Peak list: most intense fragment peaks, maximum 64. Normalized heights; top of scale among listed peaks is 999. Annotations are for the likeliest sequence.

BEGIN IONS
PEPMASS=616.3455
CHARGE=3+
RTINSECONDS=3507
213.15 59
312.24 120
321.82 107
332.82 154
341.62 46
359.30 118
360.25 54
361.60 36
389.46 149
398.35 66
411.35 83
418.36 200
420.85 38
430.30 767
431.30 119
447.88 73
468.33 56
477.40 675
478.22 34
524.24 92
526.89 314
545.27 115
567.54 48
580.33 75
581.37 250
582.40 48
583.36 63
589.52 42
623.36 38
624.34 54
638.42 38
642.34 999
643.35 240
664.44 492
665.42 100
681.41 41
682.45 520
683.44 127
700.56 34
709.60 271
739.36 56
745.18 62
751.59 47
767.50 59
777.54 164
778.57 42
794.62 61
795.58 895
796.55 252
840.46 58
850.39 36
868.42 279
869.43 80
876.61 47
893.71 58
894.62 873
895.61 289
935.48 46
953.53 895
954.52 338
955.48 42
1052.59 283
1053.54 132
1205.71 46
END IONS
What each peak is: y(3) +PSR = 359.30 | y(4) +A = 430.30 | y(5) +D = 545.27 | y(6) +P = 642.34 | y(6)++ = 321.82 | y(7) +D[Dehydrated] = 739.36 | y(8) +T = 840.46 | y(8)++ = 420.85 | y(9) +L = 953.53 | y(9)++ = 477.40 | y(10) +V = 1052.59 | y(10)++ = 526.89 | y(11)++ +L = 583.36 | b(1) +[iTRAQ8plex]-L = 418.36 | b(2) +Y = 581.37 | b(3) +T = 682.45 | b(4) +L = 795.58 | b(5) +V = 894.62 | b(8) +LTD[Dehydrated] = 1205.71 | b(10)++ +PD = 709.60 | b(11)++ +A = 745.18 | y(6)-H2O = 624.34 | y(9)-H2O = 935.48 | y(9)-H2O++ = 468.33 | b(3)-H2O = 664.44 | b(4)-H2O = 777.54 | b(5)-H2O = 876.61 | b(10)-H2O++ = 700.56 | a(4) = 767.50 | y(4) M+1 = 431.30 | b(2) M+1 = 582.40 | y(6) M+1 = 643.35 | b(3)-H2O M+1 = 665.42 | b(3) M+1 = 683.44 | b(4)-H2O M+1 = 778.57 | b(4) M+1 = 796.55 | b(5) M+1 = 895.61 | y(9) M+1 = 954.52 | y(10) M+1 = 1053.54
Best candidate: [iTRAQ8plex]-LYTLVLTD[Dehydrated]PDAPSR
Est. probability: 0.60
Alternatives: [iTRAQ8plex]-LYTLVLT[Dehydrated]DPDAPSR (0.25)
Measured neutral mass: 1846.015 Da

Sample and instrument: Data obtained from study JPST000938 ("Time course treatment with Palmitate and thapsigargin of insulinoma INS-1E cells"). The sample comes from Rattus rattus. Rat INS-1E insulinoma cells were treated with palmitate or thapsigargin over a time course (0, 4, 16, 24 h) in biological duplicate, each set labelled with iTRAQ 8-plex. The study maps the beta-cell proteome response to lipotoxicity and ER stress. Experimental condition: material: INS-1E insulinoma cells; strain: INS-1E. Protein digestion was performed with trypsin. Measured on LTQ Orbitrap Velos (CID). Fragment m/z values are accurate only to about 0.5.